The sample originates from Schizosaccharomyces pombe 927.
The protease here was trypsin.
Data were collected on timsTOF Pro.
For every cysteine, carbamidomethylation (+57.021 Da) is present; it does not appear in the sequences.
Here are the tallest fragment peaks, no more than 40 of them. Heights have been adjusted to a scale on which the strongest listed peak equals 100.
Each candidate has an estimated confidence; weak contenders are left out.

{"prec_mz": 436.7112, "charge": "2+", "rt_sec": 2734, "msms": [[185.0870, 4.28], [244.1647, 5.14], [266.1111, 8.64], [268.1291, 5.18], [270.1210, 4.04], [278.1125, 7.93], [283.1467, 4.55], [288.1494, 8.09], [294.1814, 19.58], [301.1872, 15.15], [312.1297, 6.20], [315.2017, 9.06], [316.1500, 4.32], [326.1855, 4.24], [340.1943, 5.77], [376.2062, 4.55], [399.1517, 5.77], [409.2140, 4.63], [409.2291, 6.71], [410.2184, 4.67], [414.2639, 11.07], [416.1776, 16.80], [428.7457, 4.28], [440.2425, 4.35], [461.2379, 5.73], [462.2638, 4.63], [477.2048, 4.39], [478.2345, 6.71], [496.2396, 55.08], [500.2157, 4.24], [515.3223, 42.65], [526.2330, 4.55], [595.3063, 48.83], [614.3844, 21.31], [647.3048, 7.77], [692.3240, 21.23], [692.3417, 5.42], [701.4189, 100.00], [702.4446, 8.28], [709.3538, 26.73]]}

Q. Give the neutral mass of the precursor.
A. Taking the proton mass 1.00728 off the m/z and then multiplying by 2 gives 871.408 Da.

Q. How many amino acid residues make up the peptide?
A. A total of 7 residues.

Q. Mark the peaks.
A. b2 at 278.1125; y2 at 294.1814; y3 at 409.2140; internal NVSD at 416.1776; y4-H2O at 478.2345; y4 at 496.2396; y5 at 595.3063; y6-NH3 at 692.3240; y6 at 709.3538

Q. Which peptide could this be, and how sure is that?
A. YNVSDFK
Posterior probability: 99%
Likely also present: AVSVTLGPK, charge 2, m/z 436.26; its peaks: y2 at 244.1647; y3 at 301.1872; y5 at 515.3223; y6 at 614.3844; y7 at 701.4189